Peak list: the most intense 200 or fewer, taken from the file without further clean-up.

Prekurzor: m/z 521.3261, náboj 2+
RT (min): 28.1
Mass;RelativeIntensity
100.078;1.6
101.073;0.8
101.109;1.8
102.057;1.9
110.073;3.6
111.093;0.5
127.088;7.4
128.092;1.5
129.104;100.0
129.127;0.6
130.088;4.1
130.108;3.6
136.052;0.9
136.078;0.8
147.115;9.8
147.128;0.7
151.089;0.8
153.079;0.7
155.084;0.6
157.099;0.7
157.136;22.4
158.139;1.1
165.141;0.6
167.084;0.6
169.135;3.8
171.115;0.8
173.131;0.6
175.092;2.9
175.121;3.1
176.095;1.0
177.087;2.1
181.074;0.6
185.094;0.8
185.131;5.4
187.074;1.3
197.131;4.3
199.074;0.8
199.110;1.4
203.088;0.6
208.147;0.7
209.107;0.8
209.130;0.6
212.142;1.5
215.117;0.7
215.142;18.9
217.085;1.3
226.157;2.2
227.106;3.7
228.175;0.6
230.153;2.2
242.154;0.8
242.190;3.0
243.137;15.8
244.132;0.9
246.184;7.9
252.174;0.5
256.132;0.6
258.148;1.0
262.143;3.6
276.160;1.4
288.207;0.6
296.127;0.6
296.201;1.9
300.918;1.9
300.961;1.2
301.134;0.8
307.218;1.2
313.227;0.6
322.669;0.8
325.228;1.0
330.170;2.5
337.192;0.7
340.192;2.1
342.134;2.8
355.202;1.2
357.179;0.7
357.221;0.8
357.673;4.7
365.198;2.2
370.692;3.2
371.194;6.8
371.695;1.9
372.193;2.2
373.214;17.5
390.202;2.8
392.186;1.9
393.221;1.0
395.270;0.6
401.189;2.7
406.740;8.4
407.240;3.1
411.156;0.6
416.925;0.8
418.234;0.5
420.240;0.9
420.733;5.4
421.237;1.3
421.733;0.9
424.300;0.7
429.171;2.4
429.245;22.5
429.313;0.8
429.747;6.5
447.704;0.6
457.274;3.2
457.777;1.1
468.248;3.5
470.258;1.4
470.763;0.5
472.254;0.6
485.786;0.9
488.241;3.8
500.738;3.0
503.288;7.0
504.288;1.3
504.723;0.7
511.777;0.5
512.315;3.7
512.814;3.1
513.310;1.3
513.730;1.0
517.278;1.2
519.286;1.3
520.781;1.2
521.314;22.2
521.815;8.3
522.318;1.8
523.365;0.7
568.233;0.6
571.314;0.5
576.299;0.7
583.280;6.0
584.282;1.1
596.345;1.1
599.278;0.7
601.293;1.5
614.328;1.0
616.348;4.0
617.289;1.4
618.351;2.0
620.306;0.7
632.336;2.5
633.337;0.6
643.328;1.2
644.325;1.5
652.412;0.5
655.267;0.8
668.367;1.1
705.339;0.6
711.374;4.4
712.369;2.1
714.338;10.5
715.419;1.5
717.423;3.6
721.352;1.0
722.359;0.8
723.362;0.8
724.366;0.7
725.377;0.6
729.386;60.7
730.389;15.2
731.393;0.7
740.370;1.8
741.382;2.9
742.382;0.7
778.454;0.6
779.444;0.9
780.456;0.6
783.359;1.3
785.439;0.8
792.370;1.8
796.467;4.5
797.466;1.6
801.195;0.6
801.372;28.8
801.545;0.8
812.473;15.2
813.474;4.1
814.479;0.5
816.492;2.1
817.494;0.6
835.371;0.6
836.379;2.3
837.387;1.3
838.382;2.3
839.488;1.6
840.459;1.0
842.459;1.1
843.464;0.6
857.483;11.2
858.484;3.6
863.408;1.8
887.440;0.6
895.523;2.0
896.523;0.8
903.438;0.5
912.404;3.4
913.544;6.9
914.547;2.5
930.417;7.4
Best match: KPVVVTGDVK
How sure: 90%
PTMs: none | Precursor mass error: +14.1 ppm | Explained intensity: 25% | Bond coverage: 8 of 9 | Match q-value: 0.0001 | Source protein: DNA polymerase III PolC-type (polC, A0A9Q3SYX5) | Protein positions: 727-736 | Precursor neutral mass: 1040.638 Da | Order not shown by the fragments: G7-D8
Assignments: a1 at 101.11; y1-H2O at 129.10; y1-NH3 at 130.09; y1-H2O isotope at 130.11; y1 at 147.12; b2-H2O at 208.15; b2-NH3 at 209.13; b2 at 226.16; y2-H2O at 228.18; y2 at 246.18; b3-H2O at 307.22; b3 at 325.23; y4 at 418.23; b4 at 424.30; y9(2+) at 457.27; y9(2+) isotope at 457.78; precursor-H2O(2+) at 512.32; precursor-H2O(2+) isotope at 512.81; y5 at 519.29; b5 at 523.37; y6 at 618.35; y7 at 717.42; b8-H2O at 778.45; b8-NH3 at 779.44; b8 at 796.47; b8 isotope at 797.47; y8 at 816.49; y8 isotope at 817.49; b9 at 895.52; b9 isotope at 896.52; y9 at 913.54; y9 isotope at 914.55
Further peaks fit a co-eluting peptide: IESPEDPEK (2+, m/z 522.26): b2 at 243.14; y2 at 276.16; b3 at 330.17; y3 at 373.21; y4 at 488.24; y5 at 617.29; y6 at 714.34; y7 at 801.37; y8 at 930.42

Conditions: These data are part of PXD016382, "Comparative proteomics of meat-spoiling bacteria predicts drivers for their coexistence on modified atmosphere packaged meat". The sample: material: bacterial cells; medium: meat simulation medium; time: exponential growth phase. Enzyme: trypsin. These are HCD spectra acquired on Q Exactive HF-X.